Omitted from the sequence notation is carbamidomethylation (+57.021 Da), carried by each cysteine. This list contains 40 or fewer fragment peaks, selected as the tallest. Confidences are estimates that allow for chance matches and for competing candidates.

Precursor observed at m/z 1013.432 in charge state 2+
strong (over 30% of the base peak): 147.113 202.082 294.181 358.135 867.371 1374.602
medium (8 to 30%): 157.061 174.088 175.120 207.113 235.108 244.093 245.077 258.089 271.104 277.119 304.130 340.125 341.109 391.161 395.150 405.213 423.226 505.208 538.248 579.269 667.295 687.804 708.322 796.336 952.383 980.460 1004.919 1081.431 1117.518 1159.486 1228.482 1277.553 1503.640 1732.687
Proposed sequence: NSSSFEPCHIAEEDEFK - 99%
Mods: only the fixed ones
Share of listed intensity explained: 83%
Bond coverage: 13 of 16
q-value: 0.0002
Protein's organism: Caenorhabditis elegans
Measured neutral mass: 2024.849 Da
Order taken from the database: N1-S2, S3-F5
Labelled peaks: 147.113 y(1); 174.088 a(2); 202.082 b(2); 207.113 internal SF-CO; 235.108 internal SF; 245.077 internal ED; 258.089 internal PC; 271.104 b(3)-H2O; 277.119 internal FE; 294.181 y(2); 358.135 b(4)-H2O; 395.150 internal PCH; 405.213 y(3)-H2O; 423.226 y(3); 505.208 b(5)-H2O; 538.248 y(4); 579.269 internal PCHIA; 667.295 y(5); 687.804 y(11)^2+; 796.336 y(6); 867.371 y(7); 980.460 y(8); 1004.919 parent-NH3^2+; 1117.518 y(9); 1159.486 b(10); 1277.553 y(10); 1374.602 y(11); 1503.640 y(12); 1732.687 b(15)

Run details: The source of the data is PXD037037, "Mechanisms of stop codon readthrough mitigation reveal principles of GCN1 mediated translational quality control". The study covers Caenorhabditis elegans and Homo sapiens. Digestion: trypsin. The instrument in this experiment was Q Exactive HF; ions were fragmented by HCD.